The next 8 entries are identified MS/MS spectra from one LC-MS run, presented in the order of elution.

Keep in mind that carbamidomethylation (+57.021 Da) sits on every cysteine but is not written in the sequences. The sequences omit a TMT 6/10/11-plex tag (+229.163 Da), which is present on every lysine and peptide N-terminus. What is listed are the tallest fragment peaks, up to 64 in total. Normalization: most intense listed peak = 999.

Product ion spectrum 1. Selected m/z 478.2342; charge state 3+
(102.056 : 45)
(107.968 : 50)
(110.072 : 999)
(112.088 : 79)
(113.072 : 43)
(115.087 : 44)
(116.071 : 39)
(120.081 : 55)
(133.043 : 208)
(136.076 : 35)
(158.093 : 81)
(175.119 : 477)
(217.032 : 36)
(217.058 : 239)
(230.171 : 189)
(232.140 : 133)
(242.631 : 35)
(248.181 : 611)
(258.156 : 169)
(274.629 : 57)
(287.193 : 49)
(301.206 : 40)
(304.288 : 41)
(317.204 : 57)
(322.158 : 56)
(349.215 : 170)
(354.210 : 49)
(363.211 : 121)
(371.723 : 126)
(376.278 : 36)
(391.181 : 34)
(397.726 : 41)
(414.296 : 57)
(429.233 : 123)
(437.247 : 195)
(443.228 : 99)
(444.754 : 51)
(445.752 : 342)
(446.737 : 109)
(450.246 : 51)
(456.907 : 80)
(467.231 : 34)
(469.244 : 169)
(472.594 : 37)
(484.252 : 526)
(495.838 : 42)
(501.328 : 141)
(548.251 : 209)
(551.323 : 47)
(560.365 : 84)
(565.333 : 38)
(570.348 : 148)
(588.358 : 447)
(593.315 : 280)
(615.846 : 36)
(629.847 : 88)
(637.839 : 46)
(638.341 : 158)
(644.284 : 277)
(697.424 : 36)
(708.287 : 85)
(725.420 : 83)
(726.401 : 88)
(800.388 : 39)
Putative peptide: ALSSHCPEM(ox)R (prob. 98%)
Calculated monoisotopic mass: 1431.6802 Da
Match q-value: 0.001
Fragment assignments:
175.119 y1
322.158 y2
548.251 y4
274.629 y4²⁺
708.287 y5
301.206 b1
414.296 b2
501.328 b3
588.358 b4
725.420 b5
363.211 b5²⁺
443.228 b6²⁺
158.093 y1-NH3
258.156 y2-CH4SO
484.252 y4-CH4SO
242.631 y4-CH4SO²⁺
644.284 y5-CH4SO
570.348 b4-H2O
354.210 b5-H2O²⁺
560.365 a4
697.424 a5
102.056 immonium E
110.072 immonium H
112.088 immonium R-NH3
133.043 immonium C(cam)
230.171 tag ion

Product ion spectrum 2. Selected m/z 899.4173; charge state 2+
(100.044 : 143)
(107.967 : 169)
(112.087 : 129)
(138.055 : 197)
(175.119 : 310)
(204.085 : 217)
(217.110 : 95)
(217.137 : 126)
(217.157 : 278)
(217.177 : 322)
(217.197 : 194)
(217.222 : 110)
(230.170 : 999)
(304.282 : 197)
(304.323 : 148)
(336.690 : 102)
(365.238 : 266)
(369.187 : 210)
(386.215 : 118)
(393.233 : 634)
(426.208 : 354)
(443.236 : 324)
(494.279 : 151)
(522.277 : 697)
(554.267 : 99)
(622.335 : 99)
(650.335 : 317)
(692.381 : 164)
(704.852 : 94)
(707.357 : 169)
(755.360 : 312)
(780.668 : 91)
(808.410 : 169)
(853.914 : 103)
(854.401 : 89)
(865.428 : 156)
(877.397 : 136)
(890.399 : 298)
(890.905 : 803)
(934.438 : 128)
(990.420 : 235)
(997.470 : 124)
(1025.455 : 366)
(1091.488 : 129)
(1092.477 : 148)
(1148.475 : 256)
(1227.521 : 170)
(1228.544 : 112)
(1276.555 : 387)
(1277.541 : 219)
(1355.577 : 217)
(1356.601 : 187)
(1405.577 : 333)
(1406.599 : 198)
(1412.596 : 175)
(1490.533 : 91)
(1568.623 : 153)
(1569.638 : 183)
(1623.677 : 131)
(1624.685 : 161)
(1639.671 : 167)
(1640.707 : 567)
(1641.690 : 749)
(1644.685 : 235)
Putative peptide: YEQGTGCW(ox)QGPNR (prob. 90%)
Calculated monoisotopic mass: 1796.8103 Da
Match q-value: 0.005
Fragment assignments:
175.119 y1
386.215 y3
443.236 y4
990.420 y8
1091.488 y9
1148.475 y10
1276.555 y11
1405.577 y12
393.233 b1
522.277 b2
650.335 b3
707.357 b4
808.410 b5
865.428 b6
1025.455 b7
1227.521 b8
1355.577 b9
1412.596 b10
1623.677 b12
369.187 y3-NH3
426.208 y4-NH3
554.267 y5-NH3
365.238 a1
494.279 a2
622.335 a3
890.399 p-H2O²⁺
890.905 p-NH3²⁺
112.087 immonium R-NH3
230.170 tag ion
1624.685 b12 isotope

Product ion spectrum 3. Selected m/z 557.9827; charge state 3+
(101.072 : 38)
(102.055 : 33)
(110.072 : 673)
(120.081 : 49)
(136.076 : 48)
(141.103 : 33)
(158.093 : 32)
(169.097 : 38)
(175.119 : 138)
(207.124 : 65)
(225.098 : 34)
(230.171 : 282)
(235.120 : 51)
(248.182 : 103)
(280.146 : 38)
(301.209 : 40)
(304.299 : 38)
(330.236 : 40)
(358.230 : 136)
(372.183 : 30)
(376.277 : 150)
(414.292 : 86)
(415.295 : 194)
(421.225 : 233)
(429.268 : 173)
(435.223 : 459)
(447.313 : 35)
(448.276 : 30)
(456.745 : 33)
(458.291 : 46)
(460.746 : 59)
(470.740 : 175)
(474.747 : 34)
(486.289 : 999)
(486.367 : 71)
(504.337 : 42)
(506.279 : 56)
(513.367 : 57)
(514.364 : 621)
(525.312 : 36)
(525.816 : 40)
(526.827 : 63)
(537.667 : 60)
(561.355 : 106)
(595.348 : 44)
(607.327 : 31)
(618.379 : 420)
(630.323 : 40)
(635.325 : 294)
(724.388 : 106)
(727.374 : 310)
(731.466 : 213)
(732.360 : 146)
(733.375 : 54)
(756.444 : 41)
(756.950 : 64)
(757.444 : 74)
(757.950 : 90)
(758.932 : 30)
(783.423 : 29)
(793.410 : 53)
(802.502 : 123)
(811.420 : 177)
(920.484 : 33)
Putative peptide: EFEPHAIGGGAK with an M+1 precursor (prob. 99%)
Calculated monoisotopic mass: 1669.9194 Da
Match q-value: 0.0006
Fragment assignments:
376.277 y1
447.313 y2
504.337 y3
561.355 y4
618.379 y5
731.466 y6
802.502 y7
506.279 b2
635.325 b3
435.223 b5²⁺
470.740 b6²⁺
607.327 a3
102.055 immonium E
110.072 immonium H
120.081 immonium F
230.171 tag ion

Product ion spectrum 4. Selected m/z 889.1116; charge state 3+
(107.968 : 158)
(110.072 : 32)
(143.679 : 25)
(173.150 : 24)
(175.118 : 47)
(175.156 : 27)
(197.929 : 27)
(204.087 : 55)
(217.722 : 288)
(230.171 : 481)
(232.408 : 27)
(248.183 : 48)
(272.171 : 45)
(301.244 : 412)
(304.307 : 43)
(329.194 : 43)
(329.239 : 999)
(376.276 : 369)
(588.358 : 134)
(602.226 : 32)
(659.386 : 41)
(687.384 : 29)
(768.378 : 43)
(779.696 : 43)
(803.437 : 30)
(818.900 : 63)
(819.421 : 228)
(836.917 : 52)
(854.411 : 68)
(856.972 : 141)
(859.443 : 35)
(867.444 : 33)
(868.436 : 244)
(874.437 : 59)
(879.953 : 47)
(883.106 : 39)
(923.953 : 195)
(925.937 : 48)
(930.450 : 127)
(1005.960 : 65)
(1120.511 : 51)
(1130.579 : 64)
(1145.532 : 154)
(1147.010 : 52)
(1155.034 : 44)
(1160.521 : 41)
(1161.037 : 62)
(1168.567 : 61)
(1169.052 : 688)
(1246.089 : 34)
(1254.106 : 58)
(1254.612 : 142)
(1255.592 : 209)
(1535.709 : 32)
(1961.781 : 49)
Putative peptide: VPTQCDVTPNSRFDCAPDK (prob. 99%)
Calculated monoisotopic mass: 2664.3042 Da
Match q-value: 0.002
Fragment assignments:
376.276 y1
588.358 y3
659.386 y4
819.421 y5
768.378 y11²⁺
818.900 y12²⁺
868.436 y13²⁺
925.937 y14²⁺
1005.960 y15²⁺
1120.511 y17²⁺
1169.052 y18²⁺
779.696 y18³⁺
329.239 b1
930.450 b6
1130.579 b8
923.953 b14²⁺
1145.532 b18²⁺
859.443 y13-H2O²⁺
1160.521 y18-NH3²⁺
301.244 a1
883.106 p-H2O³⁺
602.226 int PTQCD
230.171 tag ion

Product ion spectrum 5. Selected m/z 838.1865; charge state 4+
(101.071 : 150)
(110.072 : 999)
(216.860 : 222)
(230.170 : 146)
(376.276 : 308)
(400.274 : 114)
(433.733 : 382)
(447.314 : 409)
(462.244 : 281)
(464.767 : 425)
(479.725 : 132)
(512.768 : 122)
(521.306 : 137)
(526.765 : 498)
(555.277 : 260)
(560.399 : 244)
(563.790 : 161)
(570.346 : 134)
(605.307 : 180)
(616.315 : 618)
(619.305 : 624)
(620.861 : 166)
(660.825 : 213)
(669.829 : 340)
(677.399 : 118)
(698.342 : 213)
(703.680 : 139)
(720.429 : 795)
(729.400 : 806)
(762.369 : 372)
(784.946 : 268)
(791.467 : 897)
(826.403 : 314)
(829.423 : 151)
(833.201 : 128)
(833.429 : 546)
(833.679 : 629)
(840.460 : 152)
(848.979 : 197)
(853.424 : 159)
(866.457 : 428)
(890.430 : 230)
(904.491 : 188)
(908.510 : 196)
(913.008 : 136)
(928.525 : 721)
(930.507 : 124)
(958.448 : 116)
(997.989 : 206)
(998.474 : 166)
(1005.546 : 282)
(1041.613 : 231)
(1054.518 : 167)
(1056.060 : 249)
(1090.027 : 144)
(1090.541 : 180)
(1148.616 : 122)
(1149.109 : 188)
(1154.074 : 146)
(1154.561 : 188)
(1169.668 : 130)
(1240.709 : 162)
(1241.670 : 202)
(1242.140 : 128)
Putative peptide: EAGEIHGEGQTGQQQSQLAQLHACLAK with an M+2 precursor (prob. 99%)
Calculated monoisotopic mass: 3346.7094 Da
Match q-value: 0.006
Fragment assignments:
376.276 y1
447.314 y2
560.399 y3
720.429 y4
791.467 y5
928.525 y6
464.767 y6²⁺
1041.613 y7
521.306 y7²⁺
1169.668 y8
1240.709 y9
620.861 y9²⁺
677.399 y10²⁺
784.946 y12²⁺
848.979 y13²⁺
913.008 y14²⁺
1005.546 y16²⁺
1056.060 y17²⁺
1148.616 y19²⁺
616.315 b4
729.400 b5
866.457 b6
433.733 b6²⁺
462.244 b7²⁺
526.765 b8²⁺
555.277 b9²⁺
619.305 b10²⁺
669.829 b11²⁺
698.342 b12²⁺
762.369 b13²⁺
826.403 b14²⁺
890.430 b15²⁺
1054.518 b18²⁺
1090.027 b19²⁺
1154.074 b20²⁺
840.460 y13-NH3²⁺
904.491 y14-NH3²⁺
660.825 b11-H2O²⁺
833.429 p-NH3⁴⁺
101.071 immonium Q
110.072 immonium H
230.170 tag ion
833.679 p-NH3⁴⁺ isotope
1149.109 y19²⁺ isotope

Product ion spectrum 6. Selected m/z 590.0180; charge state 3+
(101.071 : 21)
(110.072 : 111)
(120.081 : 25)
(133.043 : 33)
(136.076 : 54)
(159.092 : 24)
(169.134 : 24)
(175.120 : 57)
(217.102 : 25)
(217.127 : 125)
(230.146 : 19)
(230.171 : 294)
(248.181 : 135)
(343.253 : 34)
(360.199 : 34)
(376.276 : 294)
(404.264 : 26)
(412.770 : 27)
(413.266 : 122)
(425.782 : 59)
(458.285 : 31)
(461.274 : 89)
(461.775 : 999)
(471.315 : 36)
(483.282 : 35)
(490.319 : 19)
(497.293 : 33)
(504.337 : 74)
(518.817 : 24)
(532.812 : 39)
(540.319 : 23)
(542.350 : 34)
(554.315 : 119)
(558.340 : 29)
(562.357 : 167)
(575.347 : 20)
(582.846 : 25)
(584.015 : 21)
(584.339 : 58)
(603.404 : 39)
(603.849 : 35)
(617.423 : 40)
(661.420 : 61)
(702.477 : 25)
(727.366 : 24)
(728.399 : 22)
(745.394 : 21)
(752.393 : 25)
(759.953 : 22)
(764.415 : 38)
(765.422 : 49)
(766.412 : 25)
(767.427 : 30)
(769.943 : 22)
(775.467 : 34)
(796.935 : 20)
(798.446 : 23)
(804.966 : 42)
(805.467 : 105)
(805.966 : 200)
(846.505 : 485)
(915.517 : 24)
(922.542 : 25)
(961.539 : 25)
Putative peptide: KYGN(deam)ANVWK (prob. 99%)
Calculated monoisotopic mass: 1767.0288 Da
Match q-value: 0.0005
Fragment assignments:
376.276 y1
562.357 y2
661.420 y3
775.467 y4
846.505 y5
961.539 y6
404.264 b3²⁺
922.542 b4
461.775 b4²⁺
497.293 b5²⁺
554.315 b6²⁺
603.849 b7²⁺
584.015 p-H2O³⁺
584.339 p-NH3³⁺
136.076 immonium Y
159.092 immonium W
230.171 tag ion

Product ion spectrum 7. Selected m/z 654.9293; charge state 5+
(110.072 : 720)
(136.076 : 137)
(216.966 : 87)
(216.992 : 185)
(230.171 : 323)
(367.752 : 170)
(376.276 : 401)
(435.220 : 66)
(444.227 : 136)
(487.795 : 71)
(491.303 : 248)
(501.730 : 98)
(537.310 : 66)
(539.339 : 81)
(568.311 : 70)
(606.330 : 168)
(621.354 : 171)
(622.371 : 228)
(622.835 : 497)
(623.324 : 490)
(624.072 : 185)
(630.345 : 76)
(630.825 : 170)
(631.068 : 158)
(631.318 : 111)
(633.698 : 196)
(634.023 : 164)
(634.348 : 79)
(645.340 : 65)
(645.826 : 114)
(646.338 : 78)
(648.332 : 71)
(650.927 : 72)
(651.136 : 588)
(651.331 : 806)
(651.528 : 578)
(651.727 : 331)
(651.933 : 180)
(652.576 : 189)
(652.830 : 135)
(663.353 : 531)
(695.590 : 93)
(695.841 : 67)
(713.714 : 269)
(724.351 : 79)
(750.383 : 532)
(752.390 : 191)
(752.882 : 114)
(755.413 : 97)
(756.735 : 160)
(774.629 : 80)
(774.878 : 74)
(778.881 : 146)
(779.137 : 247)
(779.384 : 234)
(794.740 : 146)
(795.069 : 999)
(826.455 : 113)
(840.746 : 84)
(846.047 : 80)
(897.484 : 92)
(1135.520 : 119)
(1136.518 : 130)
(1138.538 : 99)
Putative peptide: FKPYCSFDKYDEDHSGDDK with an M+1 precursor (prob. 90%)
Calculated monoisotopic mass: 3268.6158 Da
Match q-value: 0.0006
Fragment assignments:
376.276 y1
491.303 y2
606.330 y3
663.353 y4
750.383 y5
444.227 y6²⁺
846.047 y17³⁺
367.752 b2²⁺
752.390 b8²⁺
713.714 b11³⁺
756.735 b12³⁺
795.069 b13³⁺
840.746 b14³⁺
645.340 y4-H2O
435.220 y6-H2O²⁺
651.136 p-H2O⁵⁺
651.331 p-NH3⁵⁺
110.072 immonium H
136.076 immonium Y
230.171 tag ion
646.338 y4-H2O isotope
651.528 p-NH3⁵⁺ isotope
651.727 p-NH3⁵⁺ 2nd isotope
651.933 p-NH3⁵⁺ 3rd isotope

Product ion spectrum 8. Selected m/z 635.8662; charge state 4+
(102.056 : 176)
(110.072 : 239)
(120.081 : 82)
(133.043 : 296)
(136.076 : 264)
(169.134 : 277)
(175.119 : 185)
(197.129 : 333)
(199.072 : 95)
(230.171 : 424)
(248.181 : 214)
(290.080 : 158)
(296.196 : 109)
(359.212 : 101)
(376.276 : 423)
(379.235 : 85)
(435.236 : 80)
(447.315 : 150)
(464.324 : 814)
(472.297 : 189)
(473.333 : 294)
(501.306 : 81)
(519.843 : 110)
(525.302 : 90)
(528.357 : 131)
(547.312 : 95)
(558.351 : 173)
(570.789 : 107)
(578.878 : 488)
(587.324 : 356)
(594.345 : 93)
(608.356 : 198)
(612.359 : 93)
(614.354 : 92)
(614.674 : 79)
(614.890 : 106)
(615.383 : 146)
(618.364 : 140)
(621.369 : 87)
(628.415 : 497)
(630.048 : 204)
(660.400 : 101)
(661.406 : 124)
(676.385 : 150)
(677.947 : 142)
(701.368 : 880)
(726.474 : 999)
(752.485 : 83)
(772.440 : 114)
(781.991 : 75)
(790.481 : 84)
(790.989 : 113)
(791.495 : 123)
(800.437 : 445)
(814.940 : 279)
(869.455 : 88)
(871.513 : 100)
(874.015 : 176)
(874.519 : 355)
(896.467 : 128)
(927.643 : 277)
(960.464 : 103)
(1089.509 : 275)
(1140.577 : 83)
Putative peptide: ELN(deam)NVCEPVVTQPKPK (prob. 95%)
Calculated monoisotopic mass: 2539.4288 Da
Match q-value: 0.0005
Fragment assignments:
376.276 y1
473.333 y2
927.643 y4
464.324 y4²⁺
528.357 y5²⁺
578.878 y6²⁺
628.415 y7²⁺
677.947 y8²⁺
726.474 y9²⁺
790.989 y10²⁺
359.212 b1
472.297 b2
587.324 b3
701.368 b4
800.437 b5
960.464 b6
1089.509 b7
519.843 y5-NH3²⁺
781.991 y10-H2O²⁺
772.440 a5
169.134 int PV-CO
197.129 int PV
290.080 int CE
296.196 int PVV
525.302 int PVVTQ
102.056 immonium E
133.043 immonium C(cam)
230.171 tag ion
791.495 y10²⁺ isotope

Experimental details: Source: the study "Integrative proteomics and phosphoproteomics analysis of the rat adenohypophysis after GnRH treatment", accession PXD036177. The origin of the sample is Rattus norvegicus. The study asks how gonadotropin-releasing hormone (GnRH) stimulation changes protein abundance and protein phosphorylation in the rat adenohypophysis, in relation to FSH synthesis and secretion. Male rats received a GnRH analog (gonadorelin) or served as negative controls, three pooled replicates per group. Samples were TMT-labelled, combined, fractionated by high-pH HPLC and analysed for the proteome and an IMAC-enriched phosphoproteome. The sample: material: adenohypophysis; multiplexed conditions: negative control and GnRH (gonadorelin) treated. Proteolytic enzyme: trypsin. These are HCD spectra acquired on Q Exactive HF.